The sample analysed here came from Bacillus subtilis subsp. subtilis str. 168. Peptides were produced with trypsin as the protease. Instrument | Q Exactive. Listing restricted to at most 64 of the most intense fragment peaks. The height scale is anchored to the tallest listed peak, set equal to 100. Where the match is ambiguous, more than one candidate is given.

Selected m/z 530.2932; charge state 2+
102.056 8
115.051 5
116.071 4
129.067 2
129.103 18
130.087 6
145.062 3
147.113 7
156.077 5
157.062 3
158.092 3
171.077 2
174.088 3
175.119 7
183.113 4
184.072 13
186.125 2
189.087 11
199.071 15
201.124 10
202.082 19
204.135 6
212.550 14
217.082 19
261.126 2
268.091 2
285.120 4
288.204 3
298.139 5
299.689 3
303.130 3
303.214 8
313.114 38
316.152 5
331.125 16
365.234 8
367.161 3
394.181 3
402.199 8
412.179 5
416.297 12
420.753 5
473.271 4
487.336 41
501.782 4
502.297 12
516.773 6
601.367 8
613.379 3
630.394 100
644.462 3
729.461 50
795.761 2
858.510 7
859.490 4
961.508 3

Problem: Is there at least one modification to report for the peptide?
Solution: Yes; methylation on E6.

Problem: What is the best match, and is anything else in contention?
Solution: GGSEVE[Methyl]ALRK, probability 90%

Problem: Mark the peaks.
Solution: 102.056 -> immonium E | 115.051 -> b2 | 129.103 -> y1-H2O | 130.087 -> y1-NH3 | 145.062 -> int(GS) | 147.113 -> y1 | 174.088 -> a3 | 184.072 -> b3-H2O | 189.087 -> int(SE-CO) | 199.071 -> int(SE-H2O) | 202.082 -> b3 | 217.082 -> int(SE) | 298.139 -> int(SEV-H2O) | 303.130 -> a4 | 303.214 -> y2 | 313.114 -> b4-H2O | 316.152 -> int(SEV) | 331.125 -> b4 | 365.234 -> y6++ | 412.179 -> b5-H2O | 416.297 -> y3 | 420.753 -> y7-H2O++ | 473.271 -> y8++ | 487.336 -> y4 | 501.782 -> y9++ | 630.394 -> y5 | 729.461 -> y6 | 858.510 -> y7

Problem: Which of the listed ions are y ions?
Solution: y1, y2, y3, y4, y5, y6, y7, y8 and y9.

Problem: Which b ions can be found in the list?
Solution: b2, b3 and b4.